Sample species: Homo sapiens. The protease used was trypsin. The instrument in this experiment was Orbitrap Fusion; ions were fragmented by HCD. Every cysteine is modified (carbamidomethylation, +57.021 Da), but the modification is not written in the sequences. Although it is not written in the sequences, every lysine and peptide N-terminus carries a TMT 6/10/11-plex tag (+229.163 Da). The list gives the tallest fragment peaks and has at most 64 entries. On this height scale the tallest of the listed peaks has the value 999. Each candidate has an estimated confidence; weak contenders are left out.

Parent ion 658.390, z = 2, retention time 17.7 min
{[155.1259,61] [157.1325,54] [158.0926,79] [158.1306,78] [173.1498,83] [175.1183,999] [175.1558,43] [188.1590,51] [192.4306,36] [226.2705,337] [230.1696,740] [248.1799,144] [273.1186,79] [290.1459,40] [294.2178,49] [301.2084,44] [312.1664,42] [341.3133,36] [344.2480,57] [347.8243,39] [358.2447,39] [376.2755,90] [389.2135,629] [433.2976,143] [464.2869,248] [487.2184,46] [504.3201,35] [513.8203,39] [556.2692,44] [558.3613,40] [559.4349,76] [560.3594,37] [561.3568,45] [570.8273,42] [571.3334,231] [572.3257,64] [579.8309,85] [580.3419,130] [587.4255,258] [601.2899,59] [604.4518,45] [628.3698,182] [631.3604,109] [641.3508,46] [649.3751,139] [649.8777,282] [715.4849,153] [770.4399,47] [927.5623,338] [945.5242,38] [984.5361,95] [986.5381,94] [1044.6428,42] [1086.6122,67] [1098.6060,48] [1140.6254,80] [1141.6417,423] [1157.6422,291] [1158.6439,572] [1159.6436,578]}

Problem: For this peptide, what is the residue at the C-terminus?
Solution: Arginine (R)

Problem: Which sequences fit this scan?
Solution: KQPDVDR
Reliability: very likely, 90%
Runners-up: none close

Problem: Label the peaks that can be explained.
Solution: y1-17 (158.09); y1 (175.12); cleaved tag (230.17); y2-17 (273.12); y2 (290.15); y3 (389.21); b4^2 (464.29); y4-17 (487.22); b5^2 (513.82); a1 (559.43); b6^2 (571.33); b1 (587.43); y5 (601.29); p-18^2 (649.38); p-17^2 (649.88); b2 (715.48); b4 (927.56)